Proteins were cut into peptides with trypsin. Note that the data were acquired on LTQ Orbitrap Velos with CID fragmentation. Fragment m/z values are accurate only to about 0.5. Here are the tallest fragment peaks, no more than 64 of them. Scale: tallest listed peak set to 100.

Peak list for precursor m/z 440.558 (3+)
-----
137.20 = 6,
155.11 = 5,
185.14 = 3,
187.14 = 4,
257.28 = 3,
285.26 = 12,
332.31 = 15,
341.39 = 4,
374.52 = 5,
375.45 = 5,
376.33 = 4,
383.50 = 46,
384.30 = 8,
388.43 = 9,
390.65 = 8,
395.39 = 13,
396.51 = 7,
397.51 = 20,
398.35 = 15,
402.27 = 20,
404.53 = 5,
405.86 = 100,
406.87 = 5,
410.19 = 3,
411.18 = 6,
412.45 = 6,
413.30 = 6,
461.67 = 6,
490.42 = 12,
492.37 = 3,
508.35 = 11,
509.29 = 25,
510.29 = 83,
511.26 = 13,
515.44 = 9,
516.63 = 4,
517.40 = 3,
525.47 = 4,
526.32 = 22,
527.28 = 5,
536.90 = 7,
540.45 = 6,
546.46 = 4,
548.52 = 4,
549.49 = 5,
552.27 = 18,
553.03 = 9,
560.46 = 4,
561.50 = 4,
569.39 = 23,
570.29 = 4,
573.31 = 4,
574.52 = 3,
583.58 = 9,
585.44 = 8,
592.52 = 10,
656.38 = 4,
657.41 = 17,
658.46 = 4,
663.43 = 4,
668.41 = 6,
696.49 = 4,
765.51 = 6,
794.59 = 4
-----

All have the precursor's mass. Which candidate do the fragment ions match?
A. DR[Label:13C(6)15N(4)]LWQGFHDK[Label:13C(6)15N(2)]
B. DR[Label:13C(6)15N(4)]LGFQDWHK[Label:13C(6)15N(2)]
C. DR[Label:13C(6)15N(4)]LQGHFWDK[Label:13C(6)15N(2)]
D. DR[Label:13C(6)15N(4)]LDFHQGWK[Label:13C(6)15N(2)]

Which one? D, DR[Label:13C(6)15N(4)]LDFHQGWK[Label:13C(6)15N(2)]. Number of matched b and y ions: 6 for A, 3 for B, 4 for C and 15 for D.

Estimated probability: 0.99
Marked peaks:
y(6)++ 405.86
b(4) 510.29
y(4)-NH3 509.29
y(4) 526.32
y(9)+++ 402.27
b(5) 657.41
y(3) 398.35
y(5)++ 332.31
b(4) iso1 511.26
b(3) 395.39
b(8)++ 490.42
y(4)-H2O 508.35
b(9)++ 583.58
y(1)-H2O 137.20
y(4) iso1 527.28
y(1) 155.11
b(5) iso1 658.46
y(5) 663.43
b(6) 794.59